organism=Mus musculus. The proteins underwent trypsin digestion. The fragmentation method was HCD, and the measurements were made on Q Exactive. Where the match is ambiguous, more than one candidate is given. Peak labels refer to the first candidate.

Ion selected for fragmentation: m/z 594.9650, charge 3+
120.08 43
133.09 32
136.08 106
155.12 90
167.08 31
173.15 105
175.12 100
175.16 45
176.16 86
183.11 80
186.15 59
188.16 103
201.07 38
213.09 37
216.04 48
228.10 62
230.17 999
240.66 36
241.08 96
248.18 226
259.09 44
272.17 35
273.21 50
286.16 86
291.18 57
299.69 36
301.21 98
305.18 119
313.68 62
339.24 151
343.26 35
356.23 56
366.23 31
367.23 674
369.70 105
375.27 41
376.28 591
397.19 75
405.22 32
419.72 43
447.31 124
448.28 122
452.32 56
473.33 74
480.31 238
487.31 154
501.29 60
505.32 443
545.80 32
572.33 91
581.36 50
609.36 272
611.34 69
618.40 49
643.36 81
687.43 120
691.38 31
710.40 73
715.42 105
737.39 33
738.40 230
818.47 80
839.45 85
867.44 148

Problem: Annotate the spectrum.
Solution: y1 +K(+229.16) = 376.28, y2 +E = 505.32, y3 +L = 618.40, b1 +(+229.16)-H = 367.23, b2 +L = 480.31, b2++ = 240.66, b3 +E = 609.36, b3++ = 305.18, b4 +E = 738.40, b4++ = 369.70, b5 +E = 867.44, y2-H2O = 487.31, y4-H3PO4 = 687.43, y5-H3PO4 = 818.47, a1 = 339.24, a2 = 452.32, a3 = 581.36, a4 = 710.40, a5 = 839.45, EE-H2O internal = 241.08, EE internal = 259.09, tag ion = 230.17

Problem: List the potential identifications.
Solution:
  (+229.16)-HLEEEMS(+79.97)LEK(+229.16) - very high